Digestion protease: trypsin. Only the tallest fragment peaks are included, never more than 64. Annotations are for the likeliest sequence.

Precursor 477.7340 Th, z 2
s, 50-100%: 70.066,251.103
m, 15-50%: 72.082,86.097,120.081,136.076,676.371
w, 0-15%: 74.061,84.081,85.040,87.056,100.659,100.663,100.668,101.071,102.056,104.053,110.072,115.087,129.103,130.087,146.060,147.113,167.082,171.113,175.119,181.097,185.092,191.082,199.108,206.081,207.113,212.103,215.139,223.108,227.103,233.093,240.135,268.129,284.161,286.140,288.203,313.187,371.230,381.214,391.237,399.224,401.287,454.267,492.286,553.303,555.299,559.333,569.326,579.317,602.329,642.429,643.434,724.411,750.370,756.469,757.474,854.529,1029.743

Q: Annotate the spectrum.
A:
m/z 147.11: y1 +K
m/z 391.24: y3 +LM
m/z 492.29: y4 +T
m/z 579.32: y5 +S
m/z 676.37: y6 +P
m/z 129.10: y1-H2O
m/z 130.09: y1-NH3
m/z 251.10: a2
m/z 167.08: PS-H2O internal
m/z 185.09: PS internal
m/z 215.14: TL internal
m/z 268.13: PST-H2O internal
m/z 286.14: PST internal
m/z 399.22: PSTL internal
m/z 70.07: immonium P
m/z 74.06: immonium T
m/z 84.08: immonium K-NH3
m/z 86.10: immonium L/I
m/z 104.05: immonium M
m/z 136.08: immonium Y

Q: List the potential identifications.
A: DYPSTLMK (firm, 98%)

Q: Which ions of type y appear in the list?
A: y1, y3, y4, y5 and y6.